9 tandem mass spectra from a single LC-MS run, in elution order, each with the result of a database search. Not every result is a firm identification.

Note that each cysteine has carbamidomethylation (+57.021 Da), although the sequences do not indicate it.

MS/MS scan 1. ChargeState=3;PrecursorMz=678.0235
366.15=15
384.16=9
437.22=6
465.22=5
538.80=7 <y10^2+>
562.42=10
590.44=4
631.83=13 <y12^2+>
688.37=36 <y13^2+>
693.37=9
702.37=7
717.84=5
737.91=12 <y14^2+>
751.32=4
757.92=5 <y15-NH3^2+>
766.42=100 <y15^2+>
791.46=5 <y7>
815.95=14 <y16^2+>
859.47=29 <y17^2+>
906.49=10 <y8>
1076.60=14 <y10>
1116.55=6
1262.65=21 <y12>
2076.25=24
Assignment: EGQSVGVIADGIDKN(-nh3)GKPHK (35%); alternatively other (65%)

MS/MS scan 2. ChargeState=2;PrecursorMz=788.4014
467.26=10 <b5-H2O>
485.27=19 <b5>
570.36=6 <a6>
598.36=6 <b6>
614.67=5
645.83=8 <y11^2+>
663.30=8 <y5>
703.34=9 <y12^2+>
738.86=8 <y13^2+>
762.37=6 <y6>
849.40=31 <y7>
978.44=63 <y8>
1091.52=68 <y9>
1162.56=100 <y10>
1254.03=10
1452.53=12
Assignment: VADKAIESVEETER (99%)
Error: +6.0 ppm
Intensity explained: 93%
Order not shown by the fragments: E10-R14

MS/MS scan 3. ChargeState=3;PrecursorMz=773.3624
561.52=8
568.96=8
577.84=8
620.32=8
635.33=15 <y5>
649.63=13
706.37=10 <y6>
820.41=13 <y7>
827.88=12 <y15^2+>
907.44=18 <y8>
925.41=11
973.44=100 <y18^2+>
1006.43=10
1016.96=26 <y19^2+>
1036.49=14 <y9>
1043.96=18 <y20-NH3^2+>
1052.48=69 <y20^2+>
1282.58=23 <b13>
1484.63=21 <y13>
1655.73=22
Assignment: TIASPGHGIMAMDESNATCGK(me)R (35%); alternatively other (65%)

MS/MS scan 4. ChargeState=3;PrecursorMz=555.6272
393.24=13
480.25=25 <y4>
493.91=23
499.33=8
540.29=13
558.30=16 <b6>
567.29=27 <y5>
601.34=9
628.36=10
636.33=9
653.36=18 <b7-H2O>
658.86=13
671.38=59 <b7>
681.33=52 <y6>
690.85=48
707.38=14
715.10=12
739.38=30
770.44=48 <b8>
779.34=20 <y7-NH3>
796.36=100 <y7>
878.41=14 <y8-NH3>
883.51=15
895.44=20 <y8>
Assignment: AAEKGTIVVDNSSAFR (90%)
Error: +4.1 ppm
Intensity explained: 65%
Order not shown by the fragments: A1-T6, S13-R16

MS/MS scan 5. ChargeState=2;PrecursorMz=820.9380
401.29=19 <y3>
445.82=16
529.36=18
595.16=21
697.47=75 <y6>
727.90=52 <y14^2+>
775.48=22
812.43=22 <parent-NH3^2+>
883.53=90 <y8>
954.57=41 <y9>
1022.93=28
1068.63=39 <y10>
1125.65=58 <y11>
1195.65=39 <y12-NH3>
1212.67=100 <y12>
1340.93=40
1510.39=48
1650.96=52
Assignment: GELESGNAGEPAKLIR (99%)
Error: +5.2 ppm
Intensity explained: 69%
Order not shown by the fragments: G1-E2, L3-E4, G9-E10, P11-K13, L14-R16

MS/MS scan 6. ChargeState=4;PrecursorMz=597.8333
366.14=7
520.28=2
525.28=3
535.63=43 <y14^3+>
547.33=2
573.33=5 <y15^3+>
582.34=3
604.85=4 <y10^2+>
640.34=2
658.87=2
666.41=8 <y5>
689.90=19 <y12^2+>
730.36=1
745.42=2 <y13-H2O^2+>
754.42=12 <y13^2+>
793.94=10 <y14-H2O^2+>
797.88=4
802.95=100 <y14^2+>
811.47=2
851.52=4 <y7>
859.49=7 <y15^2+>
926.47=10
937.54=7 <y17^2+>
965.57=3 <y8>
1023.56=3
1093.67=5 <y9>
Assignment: EGQSIGVIPEGIDKNGKPH(ox)KLR (25%); alternatively EGQSIGVIPEGIDKNGKP(ox)HKLR (15%); alternatively other (60%)

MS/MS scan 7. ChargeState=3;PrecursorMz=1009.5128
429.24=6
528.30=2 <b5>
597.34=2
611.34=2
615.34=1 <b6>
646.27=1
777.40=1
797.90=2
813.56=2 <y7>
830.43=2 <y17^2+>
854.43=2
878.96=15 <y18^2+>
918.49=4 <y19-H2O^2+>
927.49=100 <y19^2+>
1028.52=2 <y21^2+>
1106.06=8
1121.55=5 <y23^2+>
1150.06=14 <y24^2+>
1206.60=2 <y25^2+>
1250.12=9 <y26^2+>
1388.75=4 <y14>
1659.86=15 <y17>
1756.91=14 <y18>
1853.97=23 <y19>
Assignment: SLVEVSIGGESDPPPSSSGSGGDDKQIALLK (90%)
Error: +2.4 ppm
Intensity explained: 90%
Order not shown by the fragments: S1-V5, G9-E10, S11-D12, P15-S17, S18-D24, K25-K31

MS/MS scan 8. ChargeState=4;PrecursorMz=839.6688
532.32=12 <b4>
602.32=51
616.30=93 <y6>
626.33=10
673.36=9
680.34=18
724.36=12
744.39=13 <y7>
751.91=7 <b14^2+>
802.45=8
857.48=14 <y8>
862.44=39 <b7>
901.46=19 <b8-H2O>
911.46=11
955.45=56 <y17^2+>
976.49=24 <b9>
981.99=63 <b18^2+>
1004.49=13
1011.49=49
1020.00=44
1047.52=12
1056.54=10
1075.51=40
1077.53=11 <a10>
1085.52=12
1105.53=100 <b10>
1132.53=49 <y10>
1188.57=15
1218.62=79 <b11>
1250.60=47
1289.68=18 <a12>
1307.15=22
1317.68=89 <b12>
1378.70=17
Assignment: RLVYTNDGGEIVKGVCSNFLCDLKPGDEAK as its M+1 isotope (90%)
Intensity explained: 63%
Order not shown by the fragments: R1-Y4, T5-D7, V15-N18, F19-L20, C21-D22, P25-K30

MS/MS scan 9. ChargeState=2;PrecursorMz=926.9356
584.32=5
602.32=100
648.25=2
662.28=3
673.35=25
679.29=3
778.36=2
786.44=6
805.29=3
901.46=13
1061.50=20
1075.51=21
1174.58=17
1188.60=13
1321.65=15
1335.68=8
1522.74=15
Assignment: not identified

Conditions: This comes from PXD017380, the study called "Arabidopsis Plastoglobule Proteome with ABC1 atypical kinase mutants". Species of origin: Arabidopsis thaliana. Thylakoids pelleted from leaf homogenate; plastoglobules released by sonication and floated on sucrose, lyophilized; SDS-PAGE, lanes cut into 7 or 9 slices, in-gel trypsin digestion; label-free nano-LC-MS/MS on Q Exactive. Protease used: trypsin. Data were collected on Q Exactive.